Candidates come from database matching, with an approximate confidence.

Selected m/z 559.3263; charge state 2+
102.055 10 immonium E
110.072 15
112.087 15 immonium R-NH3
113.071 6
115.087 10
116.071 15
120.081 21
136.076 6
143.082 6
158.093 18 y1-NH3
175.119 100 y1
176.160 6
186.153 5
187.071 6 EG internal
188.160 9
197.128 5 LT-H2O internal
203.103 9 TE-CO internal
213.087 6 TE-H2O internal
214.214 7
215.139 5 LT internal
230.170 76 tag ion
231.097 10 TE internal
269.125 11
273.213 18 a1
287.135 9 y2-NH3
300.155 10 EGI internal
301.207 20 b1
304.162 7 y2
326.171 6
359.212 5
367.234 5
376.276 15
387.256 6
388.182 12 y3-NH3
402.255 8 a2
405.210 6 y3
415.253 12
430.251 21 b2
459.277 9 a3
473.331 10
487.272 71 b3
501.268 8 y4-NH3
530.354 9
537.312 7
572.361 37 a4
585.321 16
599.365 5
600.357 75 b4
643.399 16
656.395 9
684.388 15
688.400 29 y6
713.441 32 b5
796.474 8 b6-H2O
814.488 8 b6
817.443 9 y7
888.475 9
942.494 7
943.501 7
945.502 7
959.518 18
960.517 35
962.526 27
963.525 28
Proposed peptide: (tmt)-AEGILTER
P(correct): 99%
Calculated monoisotopic mass: 1116.6342 Da
Bond coverage: 7 of 7
Source protein: Titin (Ttn, A2ASS6)
Organism: Mus musculus
Measured neutral mass: 1116.638 Da

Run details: Material from Mus musculus was analysed. The peptides come from proteins digested with trypsin. Instrument = Q Exactive HF.